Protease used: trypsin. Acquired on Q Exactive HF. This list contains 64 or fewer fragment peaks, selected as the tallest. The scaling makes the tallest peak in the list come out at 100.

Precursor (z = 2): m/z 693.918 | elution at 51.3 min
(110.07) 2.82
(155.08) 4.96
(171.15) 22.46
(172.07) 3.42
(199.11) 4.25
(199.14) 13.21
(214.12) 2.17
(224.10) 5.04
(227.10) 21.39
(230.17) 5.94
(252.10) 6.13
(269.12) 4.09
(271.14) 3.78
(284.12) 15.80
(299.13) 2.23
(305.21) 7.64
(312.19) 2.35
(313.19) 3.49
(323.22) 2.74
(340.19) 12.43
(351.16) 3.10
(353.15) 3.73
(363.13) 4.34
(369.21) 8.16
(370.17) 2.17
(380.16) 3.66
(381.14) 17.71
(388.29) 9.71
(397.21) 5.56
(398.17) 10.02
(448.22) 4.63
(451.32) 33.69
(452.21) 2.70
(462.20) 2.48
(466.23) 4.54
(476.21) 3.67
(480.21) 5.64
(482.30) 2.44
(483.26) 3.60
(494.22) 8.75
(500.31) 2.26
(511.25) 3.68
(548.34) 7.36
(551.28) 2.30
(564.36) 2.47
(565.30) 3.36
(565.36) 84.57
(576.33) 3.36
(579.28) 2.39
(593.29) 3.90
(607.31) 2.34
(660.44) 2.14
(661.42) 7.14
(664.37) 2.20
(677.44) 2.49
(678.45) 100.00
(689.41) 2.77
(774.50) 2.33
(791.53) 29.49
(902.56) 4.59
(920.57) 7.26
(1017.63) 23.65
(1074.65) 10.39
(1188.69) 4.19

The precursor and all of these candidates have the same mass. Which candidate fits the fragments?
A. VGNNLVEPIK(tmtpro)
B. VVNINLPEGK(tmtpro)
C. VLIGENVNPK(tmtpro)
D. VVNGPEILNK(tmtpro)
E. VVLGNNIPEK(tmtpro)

(D)

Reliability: confident
Assigned peaks: int GP = 155.08, a2 = 171.15, int NG = 172.07, int PE-CO = 199.11, b2 = 199.14, int VN = 214.12, int PE = 227.10, int NGP = 269.12, int VNG = 271.14, int GPE = 284.12, whole tag = 305.21, b3 = 313.19, int PEI = 340.19, int GPEI = 397.21, int NGPE = 398.17, y1 = 451.32, y6-H2O++ = 500.31, y2-NH3 = 548.34, y2 = 565.36, b6-NH3 = 579.28, y3-H2O = 660.44, y3-NH3 = 661.42, y3 = 678.45, y4-NH3 = 774.50, y4 = 791.53, y5-H2O = 902.56, y5 = 920.57, y6 = 1017.63, y7 = 1074.65, y8 = 1188.69